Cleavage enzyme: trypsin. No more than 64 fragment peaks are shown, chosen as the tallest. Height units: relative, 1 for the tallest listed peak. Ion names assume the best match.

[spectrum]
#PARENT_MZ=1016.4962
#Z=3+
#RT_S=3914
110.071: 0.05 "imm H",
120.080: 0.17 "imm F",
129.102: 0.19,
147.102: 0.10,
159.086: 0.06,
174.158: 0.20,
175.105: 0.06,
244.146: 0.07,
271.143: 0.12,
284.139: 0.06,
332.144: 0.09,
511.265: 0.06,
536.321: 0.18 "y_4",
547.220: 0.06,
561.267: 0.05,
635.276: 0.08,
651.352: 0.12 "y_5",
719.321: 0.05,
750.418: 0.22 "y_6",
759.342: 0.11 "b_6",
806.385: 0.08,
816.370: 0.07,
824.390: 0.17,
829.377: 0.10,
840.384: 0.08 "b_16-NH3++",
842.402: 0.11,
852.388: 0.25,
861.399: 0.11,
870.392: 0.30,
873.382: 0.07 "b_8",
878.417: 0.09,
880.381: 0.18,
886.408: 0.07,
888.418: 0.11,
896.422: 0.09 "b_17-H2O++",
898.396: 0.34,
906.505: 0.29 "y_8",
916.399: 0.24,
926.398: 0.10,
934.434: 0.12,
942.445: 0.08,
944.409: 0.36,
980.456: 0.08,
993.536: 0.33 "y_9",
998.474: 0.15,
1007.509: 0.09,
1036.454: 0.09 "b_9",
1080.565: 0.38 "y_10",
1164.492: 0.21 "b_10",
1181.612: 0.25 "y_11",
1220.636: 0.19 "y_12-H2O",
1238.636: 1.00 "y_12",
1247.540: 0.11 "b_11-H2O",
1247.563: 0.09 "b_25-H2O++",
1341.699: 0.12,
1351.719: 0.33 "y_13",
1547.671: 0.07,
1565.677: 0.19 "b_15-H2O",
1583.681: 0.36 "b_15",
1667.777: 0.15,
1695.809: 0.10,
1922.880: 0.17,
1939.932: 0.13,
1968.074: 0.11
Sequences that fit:
1) TDEYLHGGYQTFGGGLLGTSSGVVDLTFR: very high, 99%
Share of listed intensity explained: 48%
Bond coverage: 14 of 28
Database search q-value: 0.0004
Observed mass: 3046.467 Da